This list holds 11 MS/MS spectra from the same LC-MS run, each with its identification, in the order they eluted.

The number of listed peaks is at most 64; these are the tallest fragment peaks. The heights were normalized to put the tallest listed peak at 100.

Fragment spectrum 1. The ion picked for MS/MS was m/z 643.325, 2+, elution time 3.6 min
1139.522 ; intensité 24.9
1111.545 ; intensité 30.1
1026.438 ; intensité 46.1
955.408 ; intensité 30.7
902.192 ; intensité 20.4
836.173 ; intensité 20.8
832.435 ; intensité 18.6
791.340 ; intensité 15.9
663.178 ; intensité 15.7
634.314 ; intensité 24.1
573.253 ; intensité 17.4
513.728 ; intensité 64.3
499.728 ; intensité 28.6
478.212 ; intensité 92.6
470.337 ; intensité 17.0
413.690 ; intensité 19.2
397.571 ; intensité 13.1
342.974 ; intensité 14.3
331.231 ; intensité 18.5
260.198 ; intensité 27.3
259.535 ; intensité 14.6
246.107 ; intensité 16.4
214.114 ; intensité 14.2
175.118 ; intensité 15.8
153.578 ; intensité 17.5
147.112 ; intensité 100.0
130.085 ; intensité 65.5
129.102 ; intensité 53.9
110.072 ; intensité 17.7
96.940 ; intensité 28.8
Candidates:
1. SGTAHTRDEAIK, 0.90
Chemical formula: C52H88N18O20 | Intensity explained: 72%
Fragment annotation: 110.072: H immonium | 129.102: y1-H2O | 130.085: y1-NH3 | 147.112: y1 | 246.107: b3 | 260.198: y2 | 331.231: y3 | 413.690: b8^2 | 478.212: b9^2 | 513.728: b10^2 | 634.314: p-H2O^2 | 832.435: y7 | 955.408: b9 | 1026.438: b10 | 1111.545: a11 | 1139.522: b11

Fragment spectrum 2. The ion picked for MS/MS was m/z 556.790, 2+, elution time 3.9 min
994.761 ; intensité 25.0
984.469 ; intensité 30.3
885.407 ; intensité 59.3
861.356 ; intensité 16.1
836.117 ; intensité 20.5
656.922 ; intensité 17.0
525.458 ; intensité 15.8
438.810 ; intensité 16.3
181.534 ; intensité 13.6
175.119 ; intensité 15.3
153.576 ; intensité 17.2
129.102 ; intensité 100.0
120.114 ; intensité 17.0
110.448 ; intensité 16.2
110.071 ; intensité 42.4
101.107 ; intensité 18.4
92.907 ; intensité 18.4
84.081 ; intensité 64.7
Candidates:
1. KVGPDQAQGGR, 0.90
Chemical formula: C45H77N17O16 | Intensity explained: 36%
Fragment annotation: 84.081: K-NH3 immonium | 101.107: a1 | 175.119: y1 | 885.407: y9 | 984.469: y10

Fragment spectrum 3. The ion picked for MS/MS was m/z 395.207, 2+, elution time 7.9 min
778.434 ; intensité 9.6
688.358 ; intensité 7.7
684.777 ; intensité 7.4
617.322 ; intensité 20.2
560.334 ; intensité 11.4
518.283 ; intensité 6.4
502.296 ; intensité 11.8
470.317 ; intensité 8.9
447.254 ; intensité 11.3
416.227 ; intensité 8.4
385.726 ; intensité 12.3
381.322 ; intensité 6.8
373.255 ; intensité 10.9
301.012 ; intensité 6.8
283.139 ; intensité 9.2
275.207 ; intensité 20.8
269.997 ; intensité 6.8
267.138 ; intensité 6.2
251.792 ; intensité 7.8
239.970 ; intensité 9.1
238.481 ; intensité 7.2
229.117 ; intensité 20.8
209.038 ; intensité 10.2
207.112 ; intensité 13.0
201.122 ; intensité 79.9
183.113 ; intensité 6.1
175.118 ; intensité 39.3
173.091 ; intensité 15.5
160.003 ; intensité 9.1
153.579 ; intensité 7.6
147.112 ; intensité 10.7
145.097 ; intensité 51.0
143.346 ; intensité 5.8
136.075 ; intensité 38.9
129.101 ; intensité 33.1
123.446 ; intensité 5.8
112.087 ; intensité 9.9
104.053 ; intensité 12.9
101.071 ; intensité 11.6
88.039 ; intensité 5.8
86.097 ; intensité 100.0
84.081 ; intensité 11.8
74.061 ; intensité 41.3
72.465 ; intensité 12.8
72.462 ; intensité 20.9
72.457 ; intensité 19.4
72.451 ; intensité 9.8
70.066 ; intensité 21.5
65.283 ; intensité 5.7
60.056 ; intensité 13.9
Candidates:
1. TADEVVR, 0.99
Chemical formula: C32H56N10O13 | Intensity explained: 25%
Fragment annotation: 74.061: a1 | 88.039: D immonium | 112.087: R-NH3 immonium | 145.097: a2 | 173.091: b2 | 175.118: y1 | 373.255: y3 | 502.296: y4 | 617.322: y5 | 688.358: y6

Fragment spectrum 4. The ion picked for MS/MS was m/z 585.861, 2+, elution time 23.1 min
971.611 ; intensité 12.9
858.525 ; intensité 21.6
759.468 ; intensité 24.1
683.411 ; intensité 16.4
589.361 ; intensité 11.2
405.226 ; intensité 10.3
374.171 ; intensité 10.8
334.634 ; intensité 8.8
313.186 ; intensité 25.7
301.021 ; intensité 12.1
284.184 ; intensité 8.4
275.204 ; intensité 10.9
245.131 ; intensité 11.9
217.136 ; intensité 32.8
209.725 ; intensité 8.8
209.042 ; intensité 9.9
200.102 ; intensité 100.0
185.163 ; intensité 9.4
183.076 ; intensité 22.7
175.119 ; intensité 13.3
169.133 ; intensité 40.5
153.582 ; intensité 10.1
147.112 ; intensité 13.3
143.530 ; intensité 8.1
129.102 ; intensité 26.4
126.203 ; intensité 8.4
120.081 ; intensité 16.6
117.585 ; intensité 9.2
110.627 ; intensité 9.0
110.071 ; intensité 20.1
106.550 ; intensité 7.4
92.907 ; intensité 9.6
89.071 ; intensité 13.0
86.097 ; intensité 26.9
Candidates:
1. AQIVAVISNKK, 0.99
Chemical formula: C52H95N15O15 | Intensity explained: 49%
Fragment annotation: 86.097: L/I immonium | 129.102: y1-H2O | 147.112: y1 | 183.076: b2-NH3 | 200.102: b2 | 275.204: y2 | 313.186: b3 | 589.361: y5 | 759.468: y7 | 858.525: y8 | 971.611: y9

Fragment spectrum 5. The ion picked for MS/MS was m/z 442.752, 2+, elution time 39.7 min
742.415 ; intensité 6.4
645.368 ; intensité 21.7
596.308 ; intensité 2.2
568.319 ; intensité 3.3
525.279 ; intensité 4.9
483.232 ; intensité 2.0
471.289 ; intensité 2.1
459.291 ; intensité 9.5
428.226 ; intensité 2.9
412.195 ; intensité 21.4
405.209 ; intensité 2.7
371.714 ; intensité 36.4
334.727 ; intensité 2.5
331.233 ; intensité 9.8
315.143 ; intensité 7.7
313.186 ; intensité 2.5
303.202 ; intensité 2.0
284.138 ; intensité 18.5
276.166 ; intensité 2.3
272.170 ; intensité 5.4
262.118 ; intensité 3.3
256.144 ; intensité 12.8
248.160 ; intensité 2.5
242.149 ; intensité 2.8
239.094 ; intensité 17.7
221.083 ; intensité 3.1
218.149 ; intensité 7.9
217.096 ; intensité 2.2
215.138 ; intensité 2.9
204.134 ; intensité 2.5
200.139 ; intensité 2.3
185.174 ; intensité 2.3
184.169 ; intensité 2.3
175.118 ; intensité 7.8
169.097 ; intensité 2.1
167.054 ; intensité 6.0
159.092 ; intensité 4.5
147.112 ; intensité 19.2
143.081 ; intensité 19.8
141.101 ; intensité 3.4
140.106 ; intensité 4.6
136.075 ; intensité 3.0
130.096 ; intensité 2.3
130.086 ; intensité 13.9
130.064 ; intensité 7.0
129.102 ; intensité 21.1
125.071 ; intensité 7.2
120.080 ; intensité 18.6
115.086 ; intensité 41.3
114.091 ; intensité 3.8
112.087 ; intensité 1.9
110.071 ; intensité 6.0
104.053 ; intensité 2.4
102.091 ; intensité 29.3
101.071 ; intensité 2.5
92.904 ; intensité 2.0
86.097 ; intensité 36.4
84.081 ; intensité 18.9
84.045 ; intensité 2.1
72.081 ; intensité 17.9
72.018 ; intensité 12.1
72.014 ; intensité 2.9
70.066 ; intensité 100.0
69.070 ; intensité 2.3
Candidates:
1. AAPWQLAK, 0.99
Chemical formula: C42H65N11O10 | Intensity explained: 71%
Fragment annotation: 70.066: P immonium | 84.045: Q-NH3 immonium | 84.081: K-NH3 immonium | 86.097: L/I immonium | 101.071: Q immonium | 115.086: a2 | 125.071: b2-H2O | 129.102: y1-H2O | 130.086: y1-NH3 | 141.101: internal-AP-CO | 143.081: b2 | 147.112: y1 | 159.092: W immonium | 169.097: internal-AP | 200.139: y2-H2O | 218.149: y2 | 242.149: internal-QL | 256.144: internal-PW-CO | 284.138: internal-PW | 313.186: internal-QLA | 315.143: internal-WQ | 331.233: y3 | 371.714: y6^2 | 412.195: internal-PWQ | 428.226: internal-WQL | 459.291: y4 | 483.232: internal-APWQ | 525.279: internal-PWQL | 645.368: y5 | 742.415: y6

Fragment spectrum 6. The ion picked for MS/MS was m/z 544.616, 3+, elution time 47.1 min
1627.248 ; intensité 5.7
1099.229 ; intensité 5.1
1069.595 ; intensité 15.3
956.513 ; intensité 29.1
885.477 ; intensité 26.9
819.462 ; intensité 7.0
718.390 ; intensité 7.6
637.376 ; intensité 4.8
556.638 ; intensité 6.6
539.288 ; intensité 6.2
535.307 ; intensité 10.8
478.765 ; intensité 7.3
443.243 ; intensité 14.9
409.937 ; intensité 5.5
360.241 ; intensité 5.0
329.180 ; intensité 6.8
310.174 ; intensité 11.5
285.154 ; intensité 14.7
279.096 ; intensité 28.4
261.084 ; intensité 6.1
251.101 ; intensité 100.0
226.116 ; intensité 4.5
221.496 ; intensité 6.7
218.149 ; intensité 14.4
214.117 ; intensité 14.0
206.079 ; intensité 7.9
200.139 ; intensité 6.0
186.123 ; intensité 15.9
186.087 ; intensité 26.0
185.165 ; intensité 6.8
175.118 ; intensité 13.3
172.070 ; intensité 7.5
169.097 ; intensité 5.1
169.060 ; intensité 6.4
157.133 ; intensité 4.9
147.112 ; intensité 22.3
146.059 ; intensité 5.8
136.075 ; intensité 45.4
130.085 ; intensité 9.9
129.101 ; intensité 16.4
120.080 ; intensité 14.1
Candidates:
1. DYANVIAPVRADEAK, 0.90
Chemical formula: C71H114N20O24 | Intensity explained: 76%
Fragment annotation: 129.101: y1-H2O | 130.085: y1-NH3 | 136.075: Y immonium | 147.112: y1 | 169.097: internal-AP | 186.087: internal-AN | 186.123: internal-NV-CO | 200.139: y2-H2O | 214.117: internal-NV | 218.149: y2 | 251.101: a2 | 261.084: b2-H2O | 279.096: b2 | 285.154: internal-ANV | 329.180: y3-H2O | 443.243: y8^2 | 478.765: y9^2 | 535.307: y10^2 | 539.288: internal-PVRAD | 885.477: y8 | 956.513: y9 | 1069.595: y10

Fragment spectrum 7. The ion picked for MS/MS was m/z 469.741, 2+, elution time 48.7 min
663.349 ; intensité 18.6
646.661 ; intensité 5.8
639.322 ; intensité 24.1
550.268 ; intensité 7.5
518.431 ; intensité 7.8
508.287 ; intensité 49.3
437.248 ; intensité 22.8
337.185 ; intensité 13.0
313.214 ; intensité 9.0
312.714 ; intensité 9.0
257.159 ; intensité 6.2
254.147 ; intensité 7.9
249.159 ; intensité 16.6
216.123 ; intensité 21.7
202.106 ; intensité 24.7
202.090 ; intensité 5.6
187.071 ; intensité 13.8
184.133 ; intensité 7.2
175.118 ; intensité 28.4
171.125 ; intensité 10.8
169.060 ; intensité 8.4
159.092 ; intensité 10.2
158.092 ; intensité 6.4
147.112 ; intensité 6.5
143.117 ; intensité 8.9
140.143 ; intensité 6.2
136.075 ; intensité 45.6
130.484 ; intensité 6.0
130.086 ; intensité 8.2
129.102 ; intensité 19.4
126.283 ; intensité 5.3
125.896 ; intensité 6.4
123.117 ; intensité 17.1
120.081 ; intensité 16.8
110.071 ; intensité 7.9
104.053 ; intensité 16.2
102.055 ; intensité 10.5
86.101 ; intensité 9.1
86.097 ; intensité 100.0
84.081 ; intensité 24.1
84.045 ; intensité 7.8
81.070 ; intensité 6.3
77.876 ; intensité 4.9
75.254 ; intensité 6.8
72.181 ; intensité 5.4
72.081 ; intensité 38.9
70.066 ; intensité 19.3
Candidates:
1. EGLMAYVR, 0.99
Chemical formula: C41H67N11O12S | Intensity explained: 51%
Fragment annotation: 72.081: V immonium | 84.045: E-H2O immonium | 86.097: L/I immonium | 102.055: a1 | 104.053: M immonium | 136.075: Y immonium | 158.092: y1-NH3 | 169.060: b2-H2O | 175.118: y1 | 187.071: b2 | 257.159: y2-NH3 | 437.248: y3 | 508.287: y4 | 639.322: y5

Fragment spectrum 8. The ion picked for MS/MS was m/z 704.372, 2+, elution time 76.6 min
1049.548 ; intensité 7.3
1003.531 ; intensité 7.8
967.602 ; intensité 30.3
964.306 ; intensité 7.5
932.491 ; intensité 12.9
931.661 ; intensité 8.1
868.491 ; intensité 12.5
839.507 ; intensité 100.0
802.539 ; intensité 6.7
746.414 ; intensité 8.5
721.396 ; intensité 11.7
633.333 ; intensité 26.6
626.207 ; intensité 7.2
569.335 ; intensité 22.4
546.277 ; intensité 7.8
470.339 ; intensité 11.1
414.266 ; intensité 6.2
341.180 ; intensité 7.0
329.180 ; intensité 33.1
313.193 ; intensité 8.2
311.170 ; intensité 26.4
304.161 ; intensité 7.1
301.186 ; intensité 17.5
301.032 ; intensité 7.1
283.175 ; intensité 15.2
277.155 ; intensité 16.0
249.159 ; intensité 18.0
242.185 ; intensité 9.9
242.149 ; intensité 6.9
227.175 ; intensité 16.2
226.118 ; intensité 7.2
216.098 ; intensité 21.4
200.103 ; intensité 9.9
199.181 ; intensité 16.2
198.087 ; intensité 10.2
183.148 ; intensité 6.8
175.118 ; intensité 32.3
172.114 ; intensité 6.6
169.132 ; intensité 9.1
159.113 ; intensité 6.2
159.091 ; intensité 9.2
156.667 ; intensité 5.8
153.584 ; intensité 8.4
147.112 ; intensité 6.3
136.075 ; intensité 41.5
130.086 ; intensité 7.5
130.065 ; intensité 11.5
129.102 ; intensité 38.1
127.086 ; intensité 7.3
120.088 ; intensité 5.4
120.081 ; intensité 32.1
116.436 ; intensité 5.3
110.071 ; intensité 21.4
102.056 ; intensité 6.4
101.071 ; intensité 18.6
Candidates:
1. YLQAWLPIM[Oxidation]TR, 0.99
Chemical formula: C66H102N16O16S | Intensity explained: 27%
Fragment annotation: 101.071: Q immonium | 136.075: Y immonium | 159.091: W immonium | 175.118: y1 | 249.159: a2 | 277.155: b2 | 569.335: y5-CH4SO | 633.333: y5 | 746.414: y6 | 868.491: y7-CH4SO | 932.491: y7 | 1003.531: y8

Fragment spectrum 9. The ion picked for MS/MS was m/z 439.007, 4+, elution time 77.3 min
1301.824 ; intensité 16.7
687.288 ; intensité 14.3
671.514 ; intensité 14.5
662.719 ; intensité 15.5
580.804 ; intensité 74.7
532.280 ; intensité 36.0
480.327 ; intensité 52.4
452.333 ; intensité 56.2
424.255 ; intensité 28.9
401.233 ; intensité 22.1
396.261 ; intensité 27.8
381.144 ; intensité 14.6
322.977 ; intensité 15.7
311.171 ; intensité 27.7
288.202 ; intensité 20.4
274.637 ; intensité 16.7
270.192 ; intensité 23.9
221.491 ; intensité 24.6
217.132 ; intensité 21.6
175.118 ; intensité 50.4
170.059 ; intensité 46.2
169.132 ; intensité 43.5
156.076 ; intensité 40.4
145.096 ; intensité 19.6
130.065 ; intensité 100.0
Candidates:
1. RLPILPFDELRLDR, 0.90
Chemical formula: C80H133N23O21 | Intensity explained: 41%
Fragment annotation: 175.118: y1 | 270.192: b2 | 288.202: b5-H2O^2 | 401.233: y6^2 | 452.333: a4 | 480.327: b4 | 532.280: y8^2 | 580.804: y9^2

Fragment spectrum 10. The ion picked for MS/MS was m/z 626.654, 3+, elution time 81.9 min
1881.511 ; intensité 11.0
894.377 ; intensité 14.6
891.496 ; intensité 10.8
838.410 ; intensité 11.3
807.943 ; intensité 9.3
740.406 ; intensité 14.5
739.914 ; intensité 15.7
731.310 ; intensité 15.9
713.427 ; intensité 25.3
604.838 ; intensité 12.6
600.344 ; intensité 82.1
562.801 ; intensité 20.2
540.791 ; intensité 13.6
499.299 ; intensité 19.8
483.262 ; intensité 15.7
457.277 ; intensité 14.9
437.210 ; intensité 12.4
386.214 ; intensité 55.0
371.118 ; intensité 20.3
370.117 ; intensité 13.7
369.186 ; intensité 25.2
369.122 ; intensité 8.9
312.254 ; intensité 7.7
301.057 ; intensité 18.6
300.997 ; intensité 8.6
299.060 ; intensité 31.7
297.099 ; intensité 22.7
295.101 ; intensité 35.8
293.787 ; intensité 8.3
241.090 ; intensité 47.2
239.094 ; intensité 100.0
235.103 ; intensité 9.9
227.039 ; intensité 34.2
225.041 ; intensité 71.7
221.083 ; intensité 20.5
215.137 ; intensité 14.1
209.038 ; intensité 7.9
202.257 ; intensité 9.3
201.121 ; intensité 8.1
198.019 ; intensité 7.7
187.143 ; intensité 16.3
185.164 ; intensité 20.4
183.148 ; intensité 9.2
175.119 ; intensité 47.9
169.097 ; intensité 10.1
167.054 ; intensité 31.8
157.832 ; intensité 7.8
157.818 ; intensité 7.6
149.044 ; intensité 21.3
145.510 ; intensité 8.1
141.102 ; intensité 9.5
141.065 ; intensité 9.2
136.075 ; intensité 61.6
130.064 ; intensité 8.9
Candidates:
1. YPHFYADISALTLPNR, 0.90
Chemical formula: C88H128N22O24 | Intensity explained: 30%
Fragment annotation: 136.075: Y immonium | 175.119: y1 | 369.186: y3-NH3 | 386.214: y3 | 499.299: y4 | 600.344: y5 | 713.427: y6 | 731.310: internal-PHFYAD | 894.377: b7

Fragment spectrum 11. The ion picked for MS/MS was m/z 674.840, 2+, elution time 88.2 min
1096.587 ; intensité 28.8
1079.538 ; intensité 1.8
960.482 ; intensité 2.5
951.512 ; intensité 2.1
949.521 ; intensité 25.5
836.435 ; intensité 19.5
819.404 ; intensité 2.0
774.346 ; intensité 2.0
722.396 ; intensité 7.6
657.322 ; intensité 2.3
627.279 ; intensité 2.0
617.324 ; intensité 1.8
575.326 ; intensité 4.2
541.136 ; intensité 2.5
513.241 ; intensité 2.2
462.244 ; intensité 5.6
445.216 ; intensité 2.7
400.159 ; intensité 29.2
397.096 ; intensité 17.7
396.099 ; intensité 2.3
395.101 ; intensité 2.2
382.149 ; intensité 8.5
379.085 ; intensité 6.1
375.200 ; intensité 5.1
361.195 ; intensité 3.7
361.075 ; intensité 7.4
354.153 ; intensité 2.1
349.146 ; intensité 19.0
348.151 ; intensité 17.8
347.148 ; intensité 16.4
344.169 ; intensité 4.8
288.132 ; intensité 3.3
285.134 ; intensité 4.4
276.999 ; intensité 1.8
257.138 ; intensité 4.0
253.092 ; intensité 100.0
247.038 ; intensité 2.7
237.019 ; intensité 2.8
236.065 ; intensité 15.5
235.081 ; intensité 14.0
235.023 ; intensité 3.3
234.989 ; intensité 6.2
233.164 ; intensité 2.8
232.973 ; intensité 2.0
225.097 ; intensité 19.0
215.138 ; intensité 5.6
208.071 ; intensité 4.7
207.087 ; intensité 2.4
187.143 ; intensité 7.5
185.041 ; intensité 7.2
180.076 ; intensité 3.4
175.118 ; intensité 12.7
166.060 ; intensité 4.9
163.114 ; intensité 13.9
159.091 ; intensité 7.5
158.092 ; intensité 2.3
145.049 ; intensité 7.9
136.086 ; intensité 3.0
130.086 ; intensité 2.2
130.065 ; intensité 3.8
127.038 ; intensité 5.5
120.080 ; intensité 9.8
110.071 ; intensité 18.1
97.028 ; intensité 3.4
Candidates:
1. DHFLNFLTWR, 0.99
Chemical formula: C65H89N17O15 | Intensity explained: 64%
Fragment annotation: 110.071: H immonium | 120.080: F immonium | 158.092: y1-NH3 | 159.091: W immonium | 175.118: y1 | 187.143: internal-LT-CO | 215.138: internal-LT | 225.097: a2 | 235.081: b2-H2O | 253.092: b2 | 257.138: internal-HF-CO | 285.134: internal-HF | 288.132: internal-TW | 344.169: y2-NH3 | 361.195: y2 | 375.200: internal-FLN | 382.149: b3-H2O | 400.159: b3 | 445.216: y3-NH3 | 462.244: y3 | 513.241: b4 | 575.326: y4 | 617.324: y9^2 | 627.279: b5 | 722.396: y5 | 774.346: b6 | 819.404: y6-NH3 | 836.435: y6 | 949.521: y7 | 1096.587: y8

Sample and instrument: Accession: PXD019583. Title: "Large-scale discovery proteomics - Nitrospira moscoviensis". Derived from Nitrospira moscoviensis. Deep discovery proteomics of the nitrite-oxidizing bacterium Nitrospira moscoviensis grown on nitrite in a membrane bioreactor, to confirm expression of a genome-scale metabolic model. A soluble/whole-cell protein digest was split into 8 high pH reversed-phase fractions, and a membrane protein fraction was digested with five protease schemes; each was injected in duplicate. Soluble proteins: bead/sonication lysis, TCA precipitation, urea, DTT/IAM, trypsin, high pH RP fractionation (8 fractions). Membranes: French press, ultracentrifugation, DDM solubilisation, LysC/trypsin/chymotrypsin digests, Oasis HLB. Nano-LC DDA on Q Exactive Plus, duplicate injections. The sample: run type: fraction series; strain: M-1; genome: NZ_CP011801.1; material: cells; medium: NOB mineral salts medium with nitrite; setting: membrane bioreactor, steady state; extract: soluble protein fraction, high pH reversed-phase fractionated; fraction: high pH fraction 8. The proteins were cleaved with trypsin.